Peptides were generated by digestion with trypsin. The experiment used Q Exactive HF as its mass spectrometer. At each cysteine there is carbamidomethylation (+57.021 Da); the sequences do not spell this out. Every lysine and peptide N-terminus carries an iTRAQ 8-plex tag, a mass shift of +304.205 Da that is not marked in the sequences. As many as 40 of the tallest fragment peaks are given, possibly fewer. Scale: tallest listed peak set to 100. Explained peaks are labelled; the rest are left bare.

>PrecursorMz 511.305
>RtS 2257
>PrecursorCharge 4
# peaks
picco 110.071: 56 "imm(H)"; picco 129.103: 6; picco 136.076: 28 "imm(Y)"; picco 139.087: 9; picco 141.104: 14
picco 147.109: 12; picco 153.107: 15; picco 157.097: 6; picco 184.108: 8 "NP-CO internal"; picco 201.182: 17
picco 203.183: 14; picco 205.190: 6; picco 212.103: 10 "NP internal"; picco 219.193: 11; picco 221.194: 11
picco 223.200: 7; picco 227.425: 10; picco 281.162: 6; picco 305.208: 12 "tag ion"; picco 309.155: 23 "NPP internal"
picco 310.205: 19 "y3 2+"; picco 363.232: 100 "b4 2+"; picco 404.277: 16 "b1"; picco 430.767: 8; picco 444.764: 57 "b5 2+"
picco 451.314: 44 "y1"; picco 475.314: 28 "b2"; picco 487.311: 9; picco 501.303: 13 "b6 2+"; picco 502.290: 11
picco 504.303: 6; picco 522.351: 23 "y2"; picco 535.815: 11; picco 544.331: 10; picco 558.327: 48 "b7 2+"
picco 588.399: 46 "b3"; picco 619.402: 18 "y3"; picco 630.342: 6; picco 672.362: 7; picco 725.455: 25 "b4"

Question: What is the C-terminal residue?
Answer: It is lysine (K).

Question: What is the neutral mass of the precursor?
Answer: 2041.191 Da, i.e. (m/z − 1.00728) × 4.

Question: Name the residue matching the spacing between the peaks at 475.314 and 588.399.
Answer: The gap comes to 113.085. The residue that fits is leucine or isoleucine (L/I), residue mass 113.084.

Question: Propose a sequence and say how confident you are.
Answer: VAIHYINPPNPAK - 99%

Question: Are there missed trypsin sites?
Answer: There are none.

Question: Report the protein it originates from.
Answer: Rae1 protein homolog (RAE1, A0A8C2NXI1), residues 325 to 337.

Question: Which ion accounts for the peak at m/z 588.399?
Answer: m/z 588.399 represents b3, namely the first 3 residues (VAI), charge 1+.